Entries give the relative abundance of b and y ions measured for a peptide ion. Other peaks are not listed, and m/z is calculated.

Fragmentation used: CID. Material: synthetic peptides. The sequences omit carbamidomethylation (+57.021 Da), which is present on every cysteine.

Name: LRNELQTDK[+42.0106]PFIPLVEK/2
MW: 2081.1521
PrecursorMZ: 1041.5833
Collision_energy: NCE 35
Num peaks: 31
375.224 70 y3
488.308 20 y4
513.278 40 b4
585.361 699 y5
614.353 10 y10(2+)
626.362 20 b5
692.865 20 b11(2+)
698.445 70 y6
749.407 60 b12(2+)
754.421 90 b6
797.933 30 b13(2+)
845.513 40 y7
854.475 30 b14(2+)
855.468 40 b7
904.009 30 b15(2+)
942.566 250 y8
968.531 70 b16(2+)
970.495 769 b8
985.041 20 y16(2+)
1112.671 450 y9
1140.601 330 b9
1227.698 30 y10
1237.654 10 b10
1328.746 50 y11
1384.722 110 b11
1456.805 10 y12
1497.806 999 b12
1569.889 20 y13
1707.943 60 b14
1807.011 80 b15
1936.054 20 b16

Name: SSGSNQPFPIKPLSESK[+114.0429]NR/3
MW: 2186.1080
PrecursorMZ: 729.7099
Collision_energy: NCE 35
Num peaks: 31
289.162 10 y2
319.125 10 b4
417.707 10 y6(2+)
433.168 30 b5
474.249 20 y7(2+)
522.775 180 y8(2+)
531.300 30 y3
561.226 130 b6
586.823 340 y9(2+)
618.332 90 y4
620.820 10 b12(2+)
643.365 30 y10(2+)
658.279 20 b7
677.362 40 b13(2+)
691.891 450 y11(2+)
720.878 70 b14(2+)
747.374 50 y5
765.425 100 y12(2+)
785.399 10 b15(2+)
805.348 170 b8
813.952 999 y13(2+)
834.406 130 y6
877.981 70 y14(2+)
935.003 190 y15(2+)
947.490 20 y7
949.984 20 b17(2+)
978.518 70 y16(2+)
1007.029 100 y17(2+)
1015.484 110 b10
1044.543 230 y8
1143.579 30 b11

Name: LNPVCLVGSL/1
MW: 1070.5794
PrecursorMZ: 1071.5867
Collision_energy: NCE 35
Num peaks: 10
424.255 20 b4
488.308 20 y5
584.286 90 b5
648.339 160 y6
697.370 270 b6
796.439 999 b7
844.460 679 y8
853.460 350 b8
940.492 579 b9
958.503 20 y9